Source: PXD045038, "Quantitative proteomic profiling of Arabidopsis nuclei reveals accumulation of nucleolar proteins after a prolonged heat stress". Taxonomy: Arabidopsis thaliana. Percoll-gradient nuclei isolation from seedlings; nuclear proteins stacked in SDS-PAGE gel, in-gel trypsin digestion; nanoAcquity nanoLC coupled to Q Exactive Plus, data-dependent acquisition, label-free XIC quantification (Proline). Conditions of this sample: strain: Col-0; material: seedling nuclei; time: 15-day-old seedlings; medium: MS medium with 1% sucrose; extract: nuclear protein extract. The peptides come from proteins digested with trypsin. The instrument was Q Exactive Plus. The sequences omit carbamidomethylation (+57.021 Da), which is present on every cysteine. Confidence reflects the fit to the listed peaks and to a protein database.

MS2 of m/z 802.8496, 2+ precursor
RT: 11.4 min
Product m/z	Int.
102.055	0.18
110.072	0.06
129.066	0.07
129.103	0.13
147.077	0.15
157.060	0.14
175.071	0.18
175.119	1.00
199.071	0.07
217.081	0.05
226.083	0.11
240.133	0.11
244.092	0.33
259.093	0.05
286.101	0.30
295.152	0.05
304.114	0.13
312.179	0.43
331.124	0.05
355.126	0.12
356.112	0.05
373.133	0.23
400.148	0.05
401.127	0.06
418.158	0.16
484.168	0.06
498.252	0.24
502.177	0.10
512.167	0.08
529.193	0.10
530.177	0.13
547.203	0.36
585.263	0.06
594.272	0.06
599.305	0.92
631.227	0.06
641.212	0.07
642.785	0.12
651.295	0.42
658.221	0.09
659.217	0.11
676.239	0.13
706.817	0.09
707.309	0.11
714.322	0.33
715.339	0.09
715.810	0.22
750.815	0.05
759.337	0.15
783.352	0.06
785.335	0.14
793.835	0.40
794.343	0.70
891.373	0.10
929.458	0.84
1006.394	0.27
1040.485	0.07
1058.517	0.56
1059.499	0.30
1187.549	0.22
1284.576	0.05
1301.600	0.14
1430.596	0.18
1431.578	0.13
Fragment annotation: 175.119 (y1 +R), 312.179 (y2 +H), 498.252 (y3 +W), 599.305 (y4 +T), 714.322 (y5 +D), 929.458 (y7 +KS), 1058.517 (y8 +E), 1187.549 (y9 +E), 594.272 (y9++), 1301.600 (y10 +N), 651.295 (y10++), 715.810 (y11++ +E), 759.337 (y12++ +S), 175.071 (b2 +SS), 304.114 (b3 +E), 418.158 (b4 +N), 547.203 (b5 +E), 676.239 (b6 +E), 891.373 (b8 +KS), 1006.394 (b9 +D), 1430.596 (b12 +TWH), 295.152 (y2-NH3), 783.352 (y6-H2O), 1040.485 (y8-H2O), 585.263 (y9-H2O++), 1284.576 (y10-NH3), 642.785 (y10-NH3++), 706.817 (y11-H2O++), 707.309 (y11-NH3++), 750.815 (y12-NH3++), 157.060 (b2-H2O), 286.101 (b3-H2O), 400.148 (b4-H2O), 401.127 (b4-NH3), 529.193 (b5-H2O), 530.177 (b5-NH3), 658.221 (b6-H2O), 659.217 (b6-NH3), 147.077 (a2), 793.835 (precursor-H2O++), 794.343 (precursor-NH3++), 199.071 (internal SE-H2O), 217.081 (internal SE), 226.083 (internal EN-H2O), 244.092 (internal EN), 259.093 (internal EE), 331.124 (internal SEN), 355.126 (internal ENE-H2O), 373.133 (internal ENE), 502.177 (internal ENEE), 102.055 (imm. E), 110.072 (imm. H)
Best hit: SSENEEKSDTWHR
Estimated confidence: high
PTMs: none; Calculated monoisotopic mass: 1603.6863 Da